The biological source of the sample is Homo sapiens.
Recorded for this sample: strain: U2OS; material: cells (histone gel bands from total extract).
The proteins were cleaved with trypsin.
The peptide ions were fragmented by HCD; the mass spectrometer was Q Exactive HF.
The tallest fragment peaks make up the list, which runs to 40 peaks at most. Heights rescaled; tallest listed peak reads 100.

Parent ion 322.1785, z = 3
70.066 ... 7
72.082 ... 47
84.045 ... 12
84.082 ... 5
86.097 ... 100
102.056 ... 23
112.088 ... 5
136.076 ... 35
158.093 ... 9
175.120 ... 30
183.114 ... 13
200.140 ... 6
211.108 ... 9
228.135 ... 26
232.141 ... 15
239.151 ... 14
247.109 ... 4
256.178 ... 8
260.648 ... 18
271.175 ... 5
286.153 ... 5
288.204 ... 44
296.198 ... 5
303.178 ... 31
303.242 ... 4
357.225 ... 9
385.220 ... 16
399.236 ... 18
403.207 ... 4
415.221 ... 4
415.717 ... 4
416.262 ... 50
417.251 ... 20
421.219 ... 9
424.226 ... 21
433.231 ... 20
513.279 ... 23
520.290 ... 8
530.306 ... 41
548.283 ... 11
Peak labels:
y1 +R: 175.120
y2 +L: 288.204
y3 +E: 417.251
y6(2+) +REY: 433.231
b2 +VR: 256.178
b3 +E: 385.220
b4 +Y: 548.283
y1-NH3: 158.093
y2-NH3: 271.175
y3-H2O: 399.236
y6-H2O(2+): 424.226
b2-NH3: 239.151
a3: 357.225
a4: 520.290
internal RE: 286.153
imm V: 72.082
imm E-H2O: 84.045
imm L/I: 86.097
imm E: 102.056
imm R-NH3: 112.088
imm Y: 136.076
Top candidate: VREYELR
Estimated confidence: 99%
Other contenders: none found
Calculated mass: 963.5138 Da; Precursor error: -0.1 ppm; Share of listed intensity explained: 62%; Cleavages seen: 6 of 6; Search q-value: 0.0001; Observed mass: 963.514 Da